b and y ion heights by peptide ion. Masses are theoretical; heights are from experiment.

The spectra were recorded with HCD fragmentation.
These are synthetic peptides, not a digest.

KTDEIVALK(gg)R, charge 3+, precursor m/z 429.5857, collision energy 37
[175.119]=28 (y1+)
[230.150]=4 (b2+)
[265.674]=1 (y3++)
[345.177]=9 (b3+)
[417.257]=26 (y2+)
[474.219]=25 (b4+)
[530.341]=38 (y3+)
[587.304]=31 (b5+)
[601.378]=100 (y4+)
[686.372]=5 (b6+)
[700.446]=20 (y5+)
[757.409]=1 (b7+)

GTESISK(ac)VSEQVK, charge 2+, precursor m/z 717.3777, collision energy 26
[147.113]=9 (y1+)
[159.076]=6 (b2+)
[246.181]=5 (y2+)
[288.119]=4 (b3+)
[374.240]=5 (y3+)
[375.151]=10 (b4+)
[473.764]=4 (y8++)
[488.235]=5 (b5+)
[503.282]=8 (y4+)
[530.306]=3 (y9++)
[573.822]=3 (y10++)
[575.267]=2 (b6+)
[590.314]=38 (y5+)
[638.343]=4 (y11++)
[689.383]=31 (y6+)
[745.373]=3 (b7+)
[844.441]=4 (b8+)
[859.488]=21 (y7+)
[931.473]=2 (b9+)
[946.520]=100 (y8+)
[1059.604]=16 (y9+)
[1146.636]=20 (y10+)
[1188.574]=2 (b11+)
[1275.679]=3 (y11+)
[1287.643]=3 (b12+)

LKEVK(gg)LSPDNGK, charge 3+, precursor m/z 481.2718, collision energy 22
[242.186]=7 (b2+)
[265.632]=13 (y5++)
[309.148]=10 (y6++)
[318.177]=4 (y3+)
[356.721]=20 (b5++)
[365.690]=1 (y7++)
[371.229]=3 (b3+)
[413.263]=19 (b6++)
[433.204]=3 (y4+)
[456.779]=60 (b7++)
[470.297]=16 (b4+)
[486.759]=14 (y8++)
[530.257]=100 (y5+)
[536.293]=2 (y9++)
[600.815]=5 (y10++)
[617.289]=36 (y6+)
[664.862]=10 (y11++)
[712.435]=9 (b5+)
[730.373]=15 (y7+)
[825.519]=5 (b6+)
[912.551]=3 (b7+)

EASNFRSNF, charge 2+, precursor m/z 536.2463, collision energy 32
[166.086]=33 (y1+)
[201.087]=16 (b2+)
[523.262]=33 (y4+)
[670.331]=53 (y5+)
[705.331]=5 (b6+)
[784.374]=35 (y6+)
[871.406]=100 (y7+)
[906.406]=5 (b8+)
[942.443]=8 (y8+)

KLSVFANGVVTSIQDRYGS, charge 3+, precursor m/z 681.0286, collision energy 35
[106.050]=22 (y1+)
[163.071]=6 (y2+)
[242.186]=12 (b2+)
[329.218]=4 (b3+)
[380.721]=7 (b7++)
[409.232]=22 (b8++)
[419.706]=7 (y7++)
[428.287]=12 (b4+)
[458.766]=6 (b9++)
[463.222]=6 (y8++)
[482.236]=35 (y4+)
[558.824]=4 (b11++)
[575.355]=14 (b5+)
[597.263]=41 (y5+)
[646.392]=16 (b6+)
[725.321]=100 (y6+)
[760.435]=7 (b7+)
[817.457]=68 (b8+)
[838.405]=43 (y7+)
[858.476]=6 (b16++)
[916.525]=59 (b9+)
[925.437]=64 (y8+)
[1015.594]=13 (b10+)
[1026.485]=74 (y9+)
[1125.553]=26 (y10+)

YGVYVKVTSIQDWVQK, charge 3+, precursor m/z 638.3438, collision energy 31
[147.113]=56 (y1+)
[221.092]=100 (b2+)
[275.171]=36 (y2+)
[320.160]=66 (b3+)
[374.240]=23 (y3+)
[402.206]=7 (y6++)
[458.748]=7 (y7++)
[483.224]=11 (b4+)
[499.271]=3 (b9++)
[560.319]=38 (y4+)
[582.292]=13 (b5+)
[666.370]=41 (y11++)
[675.346]=52 (y5+)
[677.356]=11 (b12++)
[715.904]=18 (y12++)
[770.396]=13 (b13++)
[797.435]=44 (y13++)
[803.405]=71 (y6+)
[809.456]=11 (b7+)
[846.970]=16 (y14++)
[875.480]=51 (y15++)
[910.503]=8 (b8+)
[916.489]=10 (y7+)
[997.535]=16 (b9+)
[1003.521]=26 (y8+)
[1104.568]=39 (y9+)
[1110.619]=7 (b10+)
[1203.637]=26 (y10+)
[1331.732]=8 (y11+)
[1353.705]=5 (b12+)

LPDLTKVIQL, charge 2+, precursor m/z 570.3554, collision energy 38
[132.102]=39 (y1+)
[211.144]=31 (b2+)
[260.160]=35 (y2+)
[326.171]=100 (b3+)
[373.245]=15 (y3+)
[384.237]=14 (b7++)
[439.255]=18 (b4+)
[513.813]=29 (y9++)
[540.303]=19 (b5+)
[600.408]=26 (y5+)
[668.398]=24 (b6+)
[701.456]=37 (y6+)
[767.466]=81 (b7+)
[814.540]=23 (y7+)
[880.550]=11 (b8+)
[929.567]=45 (y8+)
[1026.619]=9 (y9+)

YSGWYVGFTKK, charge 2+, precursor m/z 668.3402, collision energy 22
[147.113]=16 (y1+)
[251.103]=25 (b2+)
[275.208]=6 (y2+)
[308.124]=9 (b3+)
[376.255]=10 (y3+)
[494.203]=30 (b4+)
[514.782]=10 (y8++)
[523.324]=7 (y4+)
[543.293]=90 (y9++)
[580.345]=51 (y5+)
[586.809]=53 (y10++)
[657.267]=11 (b5+)
[679.414]=51 (y6+)
[756.335]=14 (b6+)
[813.357]=4 (b7+)
[842.477]=100 (y7+)
[960.425]=4 (b8+)
[1028.556]=15 (y8+)
[1061.473]=4 (b9+)
[1085.578]=59 (y9+)
[1172.610]=20 (y10+)
[1189.568]=10 (b10+)

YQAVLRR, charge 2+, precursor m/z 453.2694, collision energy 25
[175.119]=91 (y1+)
[292.129]=96 (b2+)
[307.708]=16 (y5++)
[363.166]=35 (b3+)
[371.738]=47 (y6++)
[444.304]=11 (y3+)
[462.235]=5 (b4+)
[543.373]=18 (y4+)
[614.410]=100 (y5+)
[731.420]=64 (b6+)

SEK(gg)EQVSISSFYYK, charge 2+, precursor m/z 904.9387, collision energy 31
[147.113]=17 (y1+)
[217.082]=6 (b2+)
[310.176]=40 (y2+)
[459.220]=63 (b3+)
[473.239]=36 (y3+)
[588.262]=18 (b4+)
[620.308]=16 (y4+)
[707.340]=20 (y5+)
[716.321]=14 (b5+)
[794.372]=58 (y6+)
[796.901]=21 (y12++)
[815.389]=21 (b6+)
[902.421]=5 (b7+)
[907.456]=20 (y7+)
[994.488]=100 (y8+)
[1015.505]=3 (b8+)
[1093.556]=44 (y9+)
[1221.615]=32 (y10+)
[1350.658]=34 (y11+)